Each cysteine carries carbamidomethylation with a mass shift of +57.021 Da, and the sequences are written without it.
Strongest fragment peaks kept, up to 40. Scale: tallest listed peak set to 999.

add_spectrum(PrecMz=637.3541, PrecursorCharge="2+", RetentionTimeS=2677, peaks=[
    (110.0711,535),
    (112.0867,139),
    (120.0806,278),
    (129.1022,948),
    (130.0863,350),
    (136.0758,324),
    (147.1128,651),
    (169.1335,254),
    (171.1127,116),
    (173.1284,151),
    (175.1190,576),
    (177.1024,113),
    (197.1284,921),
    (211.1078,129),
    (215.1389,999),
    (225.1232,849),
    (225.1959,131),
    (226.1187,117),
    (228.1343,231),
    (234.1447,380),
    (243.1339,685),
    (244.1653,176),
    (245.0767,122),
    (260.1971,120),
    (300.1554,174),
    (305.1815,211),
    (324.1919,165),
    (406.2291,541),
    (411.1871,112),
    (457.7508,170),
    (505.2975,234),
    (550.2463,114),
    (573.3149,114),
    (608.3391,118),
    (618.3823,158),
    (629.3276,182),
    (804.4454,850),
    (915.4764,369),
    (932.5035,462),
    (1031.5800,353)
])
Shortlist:
1. [+42.0106]-SLVQGELVTASK (prob. 0.99)
PTMs: acetylation on the N-terminus | Formula: C55H96N14O20 | Theoretical neutral mass: 1272.6925 Da | Mass error: +0.9 ppm | Intensity explained: 64% | Protein's organism: Homo sapiens | Stretches of unproven order: S1-L2, G5-E6
What each peak is:
129.1022: y1-H2O
130.0863: y1-NH3
147.1128: y1
215.1389: a2
225.1232: b2-H2O
228.1343: VQ internal
234.1447: y2
243.1339: b2
300.1554: GEL internal
305.1815: y3
324.1919: b3-H2O
406.2291: y4
457.7508: y9-H2O²⁺
505.2975: y5
618.3823: y6
804.4454: y8
915.4764: y9-NH3
932.5035: y9
1031.5800: y10

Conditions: The biological material was derived from Homo sapiens. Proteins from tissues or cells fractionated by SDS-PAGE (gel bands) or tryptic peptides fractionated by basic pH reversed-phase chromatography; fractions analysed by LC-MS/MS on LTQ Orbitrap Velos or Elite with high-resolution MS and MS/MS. Sample conditions: clinical group: histologically normal; time: adult; material: testis; extract: SDS-PAGE gel protein fractionation; method: gel fractionation, LTQ Orbitrap Elite; fraction: 08. The peptides result from digestion with trypsin. Fragment ions were generated by HCD.